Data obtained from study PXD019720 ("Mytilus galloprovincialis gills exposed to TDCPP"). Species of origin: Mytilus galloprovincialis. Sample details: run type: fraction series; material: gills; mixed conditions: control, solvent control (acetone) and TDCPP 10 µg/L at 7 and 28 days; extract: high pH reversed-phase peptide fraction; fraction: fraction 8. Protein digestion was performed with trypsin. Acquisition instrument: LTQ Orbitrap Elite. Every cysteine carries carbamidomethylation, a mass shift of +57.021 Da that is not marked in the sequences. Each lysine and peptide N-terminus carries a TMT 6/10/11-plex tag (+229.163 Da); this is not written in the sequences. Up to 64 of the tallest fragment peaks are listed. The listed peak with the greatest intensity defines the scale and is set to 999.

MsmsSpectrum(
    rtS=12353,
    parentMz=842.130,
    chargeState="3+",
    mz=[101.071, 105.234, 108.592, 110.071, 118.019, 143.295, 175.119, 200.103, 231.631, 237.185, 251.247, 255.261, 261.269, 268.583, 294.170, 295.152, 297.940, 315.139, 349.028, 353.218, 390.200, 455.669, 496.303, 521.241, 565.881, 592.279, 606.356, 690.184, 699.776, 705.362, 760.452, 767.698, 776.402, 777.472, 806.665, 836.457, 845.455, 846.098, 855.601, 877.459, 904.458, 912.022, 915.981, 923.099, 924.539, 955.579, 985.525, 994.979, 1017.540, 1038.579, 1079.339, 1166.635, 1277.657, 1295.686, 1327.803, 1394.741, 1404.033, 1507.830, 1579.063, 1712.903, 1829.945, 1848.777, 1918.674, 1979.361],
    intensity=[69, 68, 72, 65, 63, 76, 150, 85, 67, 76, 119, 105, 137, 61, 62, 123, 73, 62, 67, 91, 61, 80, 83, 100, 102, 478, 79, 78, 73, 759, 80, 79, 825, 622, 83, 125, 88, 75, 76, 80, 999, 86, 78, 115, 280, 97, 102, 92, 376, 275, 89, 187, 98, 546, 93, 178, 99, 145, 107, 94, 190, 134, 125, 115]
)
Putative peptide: CMALAQLLVEQNFPAIAIHR - almost certain, 99%
Modified residues: only the fixed ones | Chemical formula: C110[13C]4H187N30[15N]O29S2 | Monoisotopic mass: 2523.3657 Da | Intensity explained: 64% | Protein match: RNA helicase (MGAL_10B028600, A0A8B6HFM6) | Species: Mytilus galloprovincialis | Residues the ladder does not order: P14-I16, A17-H19
Explained peaks:
mz,ion
175.119,y1
496.303,y4
777.472,y7
924.539,y8
1038.579,y9
1166.635,y10
1295.686,y11
1394.741,y12
1507.830,y13
390.200,b1
521.241,b2
592.279,b3
705.362,b4
776.402,b5
904.458,b6
1017.540,b7
295.152,y2-NH3
760.452,y7-NH3
836.457,prec-NH3^3
200.103,internal AQ
353.218,internal PAIA
101.071,immonium Q
110.071,immonium H